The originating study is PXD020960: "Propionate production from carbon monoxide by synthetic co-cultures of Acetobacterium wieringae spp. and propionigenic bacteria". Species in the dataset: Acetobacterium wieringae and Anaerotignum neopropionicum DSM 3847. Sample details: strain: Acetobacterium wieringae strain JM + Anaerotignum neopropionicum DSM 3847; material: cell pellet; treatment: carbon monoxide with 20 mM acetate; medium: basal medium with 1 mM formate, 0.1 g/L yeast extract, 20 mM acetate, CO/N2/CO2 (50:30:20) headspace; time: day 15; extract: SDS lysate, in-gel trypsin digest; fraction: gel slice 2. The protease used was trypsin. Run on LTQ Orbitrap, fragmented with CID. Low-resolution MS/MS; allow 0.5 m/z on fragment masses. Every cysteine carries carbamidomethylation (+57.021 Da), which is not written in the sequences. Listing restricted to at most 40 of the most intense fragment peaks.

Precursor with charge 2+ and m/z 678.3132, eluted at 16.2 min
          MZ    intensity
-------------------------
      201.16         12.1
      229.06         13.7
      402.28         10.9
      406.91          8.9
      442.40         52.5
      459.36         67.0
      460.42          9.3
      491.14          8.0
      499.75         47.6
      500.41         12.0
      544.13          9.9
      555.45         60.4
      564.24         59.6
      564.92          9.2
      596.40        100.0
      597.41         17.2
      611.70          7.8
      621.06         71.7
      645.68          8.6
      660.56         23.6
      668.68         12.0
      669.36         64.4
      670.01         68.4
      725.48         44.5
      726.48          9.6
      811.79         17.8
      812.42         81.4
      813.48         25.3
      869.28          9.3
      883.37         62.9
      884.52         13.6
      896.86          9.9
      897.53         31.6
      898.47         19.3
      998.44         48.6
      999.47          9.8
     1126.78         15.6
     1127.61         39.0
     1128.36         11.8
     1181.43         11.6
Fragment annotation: 402.28 -> y3, 459.36 -> y4, 596.40 -> y5, 725.48 -> y6, 812.42 -> y7, 406.91 -> y7 2+, 883.37 -> y8, 442.40 -> y8 2+, 998.44 -> y9, 499.75 -> y9 2+, 1127.61 -> y10, 564.24 -> y10 2+, 621.06 -> y11 2+, 229.06 -> b2, 544.13 -> b5, 897.53 -> b8, 1181.43 -> b11, 491.14 -> y9-H2O 2+, 611.70 -> y11-H2O 2+, 201.16 -> a2, 669.36 -> precursor-H2O 2+, 460.42 -> y4 iso1, 597.41 -> y5 iso1, 726.48 -> y6 iso1, 813.48 -> y7 iso1, 884.52 -> y8 iso1, 898.47 -> b8 iso1, 999.47 -> y9 iso1
Proposed peptide: DIEDASEHGNLR
Est. probability: 99%
Other possibilities: none found
Modified residues: none | Chemical formula: C54H86N18O23 | Precursor error: +0.4 ppm | Backbone bonds with an ion: 10 of 11 | Measured neutral mass: 1354.612 Da | Order taken from the database: N10-L11